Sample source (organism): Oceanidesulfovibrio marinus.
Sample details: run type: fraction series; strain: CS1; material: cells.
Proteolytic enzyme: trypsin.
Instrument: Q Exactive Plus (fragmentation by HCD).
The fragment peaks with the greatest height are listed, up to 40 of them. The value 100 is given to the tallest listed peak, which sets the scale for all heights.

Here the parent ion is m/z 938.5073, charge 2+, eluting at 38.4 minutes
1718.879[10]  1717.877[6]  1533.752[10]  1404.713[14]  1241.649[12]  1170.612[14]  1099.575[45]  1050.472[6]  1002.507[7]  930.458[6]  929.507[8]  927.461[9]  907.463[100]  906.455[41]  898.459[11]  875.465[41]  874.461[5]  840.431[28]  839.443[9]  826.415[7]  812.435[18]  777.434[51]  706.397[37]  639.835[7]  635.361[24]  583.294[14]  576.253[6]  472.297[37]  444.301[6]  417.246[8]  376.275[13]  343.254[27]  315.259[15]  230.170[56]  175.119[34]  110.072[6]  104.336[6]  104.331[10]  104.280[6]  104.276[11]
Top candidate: (tmt)-LEYAAPGATVQELER (99%)
Calculated mass: 1874.9941 Da | Share of listed intensity explained: 52% | Bond coverage: 8 of 14 | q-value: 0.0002 | From protein: Small ribosomal subunit protein bS6 (rpsF, A0A6P1ZKC4) | Species: Oceanidesulfovibrio marinus | Neutral mass: 1875.000 Da
Identified fragments: 175.119 is y1, 230.170 is tag ion, 315.259 is a1, 343.254 is b1, 417.246 is y3, 444.301 is a2, 472.297 is b2, 635.361 is b3, 706.397 is b4, 777.434 is b5, 874.461 is y7, 929.507 is parent-H2O^2+, 1099.575 is y10, 1170.612 is y11, 1241.649 is y12, 1404.713 is y13, 1533.752 is y14